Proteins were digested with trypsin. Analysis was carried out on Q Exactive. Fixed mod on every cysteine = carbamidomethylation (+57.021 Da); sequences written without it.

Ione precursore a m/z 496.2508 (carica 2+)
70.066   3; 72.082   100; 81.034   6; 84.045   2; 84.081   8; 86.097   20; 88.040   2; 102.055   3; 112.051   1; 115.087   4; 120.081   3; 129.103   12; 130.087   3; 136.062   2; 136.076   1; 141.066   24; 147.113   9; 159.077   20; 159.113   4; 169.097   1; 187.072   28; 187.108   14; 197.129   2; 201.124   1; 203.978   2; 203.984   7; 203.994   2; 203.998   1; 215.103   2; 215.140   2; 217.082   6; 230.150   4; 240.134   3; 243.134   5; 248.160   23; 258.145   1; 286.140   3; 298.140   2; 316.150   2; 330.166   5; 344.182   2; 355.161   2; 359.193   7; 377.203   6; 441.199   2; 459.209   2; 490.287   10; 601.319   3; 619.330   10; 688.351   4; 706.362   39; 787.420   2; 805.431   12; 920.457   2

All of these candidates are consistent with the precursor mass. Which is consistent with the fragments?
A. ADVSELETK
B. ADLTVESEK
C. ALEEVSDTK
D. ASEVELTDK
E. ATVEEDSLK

It's A: ADVSELETK. The matched b and y ions number 10 for A, 4 for B, 3 for C, 3 for D and 2 for E.

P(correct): 99%
Peak annotations:
y1: 147.113
y2: 248.160
y3: 377.203
y4: 490.287
y5: 619.330
y6: 706.362
y7: 805.431
y8: 920.457
b2: 187.072
b3: 286.140
y1-18: 129.103
y1-17: 130.087
y2-18: 230.150
y3-18: 359.193
y5-18: 601.319
y6-18: 688.351
y7-18: 787.420
b4-18: 355.161
a2: 159.077
a3: 258.145
int. VS-28: 159.113
int. VS-18: 169.097
int. VS: 187.108
int. DV: 215.103
int. EL-28: 215.140
int. SE: 217.082
int. EL: 243.134
int. VSE-18: 298.140
int. VSE: 316.150
int. SEL: 330.166
int. LET: 344.182
int. SELE: 459.209
immonium V: 72.082
immonium E-18: 84.045
immonium K-17: 84.081
immonium L/I: 86.097
immonium D: 88.040
immonium E: 102.055